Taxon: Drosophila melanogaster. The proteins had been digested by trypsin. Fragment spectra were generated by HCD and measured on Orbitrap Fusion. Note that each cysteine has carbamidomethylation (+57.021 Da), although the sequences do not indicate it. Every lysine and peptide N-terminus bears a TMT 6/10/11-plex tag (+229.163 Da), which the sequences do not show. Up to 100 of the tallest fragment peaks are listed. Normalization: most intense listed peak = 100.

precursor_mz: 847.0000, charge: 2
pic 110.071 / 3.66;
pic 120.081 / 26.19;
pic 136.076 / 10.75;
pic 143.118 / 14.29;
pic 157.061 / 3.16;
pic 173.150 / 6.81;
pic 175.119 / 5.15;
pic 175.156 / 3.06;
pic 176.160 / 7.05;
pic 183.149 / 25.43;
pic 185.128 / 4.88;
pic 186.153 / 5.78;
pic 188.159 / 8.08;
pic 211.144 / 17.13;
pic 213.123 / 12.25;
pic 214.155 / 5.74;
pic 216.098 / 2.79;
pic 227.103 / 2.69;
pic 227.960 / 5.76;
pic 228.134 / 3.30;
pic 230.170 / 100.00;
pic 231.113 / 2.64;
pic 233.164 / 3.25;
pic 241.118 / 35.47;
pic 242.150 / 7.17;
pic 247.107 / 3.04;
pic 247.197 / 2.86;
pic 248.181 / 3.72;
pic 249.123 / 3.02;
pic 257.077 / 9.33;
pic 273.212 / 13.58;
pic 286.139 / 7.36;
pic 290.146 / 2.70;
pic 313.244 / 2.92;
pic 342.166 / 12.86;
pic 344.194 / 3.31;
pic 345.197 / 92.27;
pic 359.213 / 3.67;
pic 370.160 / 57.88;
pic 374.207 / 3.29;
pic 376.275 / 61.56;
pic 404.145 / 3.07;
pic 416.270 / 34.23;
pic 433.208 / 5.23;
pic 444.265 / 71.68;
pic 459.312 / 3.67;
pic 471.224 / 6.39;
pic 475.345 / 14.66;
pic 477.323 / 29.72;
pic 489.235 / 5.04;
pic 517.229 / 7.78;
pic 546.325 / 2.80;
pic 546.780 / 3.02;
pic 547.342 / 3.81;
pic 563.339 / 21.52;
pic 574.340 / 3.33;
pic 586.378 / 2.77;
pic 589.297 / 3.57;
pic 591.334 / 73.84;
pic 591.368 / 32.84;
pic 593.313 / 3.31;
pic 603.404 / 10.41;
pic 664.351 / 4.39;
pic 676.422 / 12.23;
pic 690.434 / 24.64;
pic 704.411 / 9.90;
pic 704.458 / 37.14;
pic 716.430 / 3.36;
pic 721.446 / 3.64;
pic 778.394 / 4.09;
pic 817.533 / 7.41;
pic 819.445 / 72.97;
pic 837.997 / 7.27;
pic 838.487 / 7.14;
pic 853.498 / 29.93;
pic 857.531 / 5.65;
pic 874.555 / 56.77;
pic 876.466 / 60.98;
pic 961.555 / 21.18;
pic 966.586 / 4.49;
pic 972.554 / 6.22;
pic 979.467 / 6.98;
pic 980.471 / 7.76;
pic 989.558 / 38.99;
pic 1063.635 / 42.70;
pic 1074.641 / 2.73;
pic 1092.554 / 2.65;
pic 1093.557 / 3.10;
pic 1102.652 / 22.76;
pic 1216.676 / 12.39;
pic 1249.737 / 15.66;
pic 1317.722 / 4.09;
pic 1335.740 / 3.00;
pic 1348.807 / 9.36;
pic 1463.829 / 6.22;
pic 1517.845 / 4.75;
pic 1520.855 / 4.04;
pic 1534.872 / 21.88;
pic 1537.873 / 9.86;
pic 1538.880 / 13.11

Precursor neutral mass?
The expression (m/z − 1.00728) × 2 evaluates to 1691.985 Da.

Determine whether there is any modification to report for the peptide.
No.

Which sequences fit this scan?
DVFIDGILNTK
Probability: 0.99

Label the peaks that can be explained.
230.170 (cleaved tag), 345.197 (b1), 591.334 (b3), 819.445 (b5), 444.265 (b2), 376.275 (y1), 876.466 (b6), 874.555 (y6), 989.558 (b7), 416.270 (a2), 591.368 (y3), 477.323 (y2), 120.081 (imm(F)), 563.339 (a3), 961.555 (a7), 1249.737 (y9), 1216.676 (b9), 676.422 (a4), 704.411 (b4), 1348.807 (y10), 817.533 (y5), 286.139 (internal IDG), 837.997 (precursor-H2O 2+), 838.487 (precursor-NH3 2+), 972.554 (y7-NH3), 857.531 (y6-NH3), 433.208 (internal FIDG), 1317.722 (b10), 459.312 (y2-H2O), 574.340 (y3-NH3), 228.134 (internal LN), 216.098 (internal NT)

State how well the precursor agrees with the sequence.
By calculation the m/z is 847.0005, which means an error of -0.5 ppm.